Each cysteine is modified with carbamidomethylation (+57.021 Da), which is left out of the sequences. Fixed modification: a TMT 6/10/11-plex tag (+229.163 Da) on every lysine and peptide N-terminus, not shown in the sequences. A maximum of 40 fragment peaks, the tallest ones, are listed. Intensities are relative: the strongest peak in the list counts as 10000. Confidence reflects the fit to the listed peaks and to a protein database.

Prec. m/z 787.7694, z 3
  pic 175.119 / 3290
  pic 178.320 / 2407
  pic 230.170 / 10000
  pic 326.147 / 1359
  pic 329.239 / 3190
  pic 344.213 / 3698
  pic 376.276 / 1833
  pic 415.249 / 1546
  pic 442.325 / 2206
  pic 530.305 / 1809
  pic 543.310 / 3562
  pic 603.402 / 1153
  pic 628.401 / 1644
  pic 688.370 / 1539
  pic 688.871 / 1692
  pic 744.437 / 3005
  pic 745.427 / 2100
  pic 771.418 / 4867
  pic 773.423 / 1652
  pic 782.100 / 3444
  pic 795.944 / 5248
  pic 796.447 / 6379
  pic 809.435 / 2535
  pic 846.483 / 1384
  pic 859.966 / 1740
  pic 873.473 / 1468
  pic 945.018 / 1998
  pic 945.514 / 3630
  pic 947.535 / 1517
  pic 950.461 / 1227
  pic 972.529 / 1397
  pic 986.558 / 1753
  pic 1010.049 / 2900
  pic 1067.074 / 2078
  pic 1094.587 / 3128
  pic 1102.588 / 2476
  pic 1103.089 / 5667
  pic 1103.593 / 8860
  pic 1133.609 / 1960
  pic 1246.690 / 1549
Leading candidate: NAQLDCSKLETLGIGQR, 0.99
PTMs: only the fixed ones; Error: -1.0 ppm; Taxon: Homo sapiens; Precursor neutral mass: 2360.286 Da; Order not shown by the fragments: L4-D5, C6-K8, I14-Q16
Fragment ions: {"175.119": "y1", "230.170": "cleaved tag", "344.213": "b1", "415.249": "b2", "530.305": "y5", "543.310": "b3", "688.370": "b8(2+)", "688.871": "b8(2+) iso1", "744.437": "y7", "771.418": "b5", "782.100": "prec-17(3+)", "795.944": "y12(2+)", "796.447": "y12(2+) iso1", "809.435": "b10(2+)", "859.966": "b11(2+)", "873.473": "y8", "945.018": "b13(2+)", "945.514": "b13(2+) iso1", "986.558": "y9"}

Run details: Sample: Homo sapiens. The sample: material: cultured cells. Peptides were produced with trypsin as the protease. Instrument: Orbitrap Fusion Lumos; fragmentation: HCD.